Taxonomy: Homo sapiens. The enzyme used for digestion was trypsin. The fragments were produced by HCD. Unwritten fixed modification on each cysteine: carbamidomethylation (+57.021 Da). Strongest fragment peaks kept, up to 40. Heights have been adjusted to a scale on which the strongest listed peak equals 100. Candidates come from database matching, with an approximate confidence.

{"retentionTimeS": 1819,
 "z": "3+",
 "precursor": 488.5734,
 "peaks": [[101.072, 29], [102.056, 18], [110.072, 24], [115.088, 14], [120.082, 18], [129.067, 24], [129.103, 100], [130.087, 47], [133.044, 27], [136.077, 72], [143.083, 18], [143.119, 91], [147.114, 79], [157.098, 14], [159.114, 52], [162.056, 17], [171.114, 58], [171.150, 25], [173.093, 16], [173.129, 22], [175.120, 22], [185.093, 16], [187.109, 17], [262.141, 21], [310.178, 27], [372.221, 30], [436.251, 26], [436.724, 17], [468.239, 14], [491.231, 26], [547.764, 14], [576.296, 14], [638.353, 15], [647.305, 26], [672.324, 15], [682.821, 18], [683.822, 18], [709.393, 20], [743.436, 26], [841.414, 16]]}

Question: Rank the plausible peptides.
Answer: VAAQ(+0.98)CSHAAVSAYK
Confidence: very strong, 99%

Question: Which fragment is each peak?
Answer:
immonium H	110.072
internal AA-CO	115.088
y(1)-H2O	129.103
y(1)-NH3	130.087
immonium C(cam)	133.044
immonium Y	136.077
internal AA	143.083
a(2)	143.119
y(1)	147.114
internal VS-CO	159.114
b(2)	171.114
internal VS	187.109
y(2)	310.178
y(6)	638.353
y(12)(2+)	647.305
y(13)(2+)	682.821
y(7)	709.393

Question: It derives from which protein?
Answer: Peptidyl-tRNA hydrolase 2, mitochondrial (PTRH2, Q9Y3E5), residues 82 to 95.

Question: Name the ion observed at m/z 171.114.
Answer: Assignment for m/z 171.114: b(2), i.e. the first 2 residues (VA), charge 1+.

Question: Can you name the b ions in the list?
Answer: b2.

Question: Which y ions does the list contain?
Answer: y1, y2, y6, y7, y12 and y13.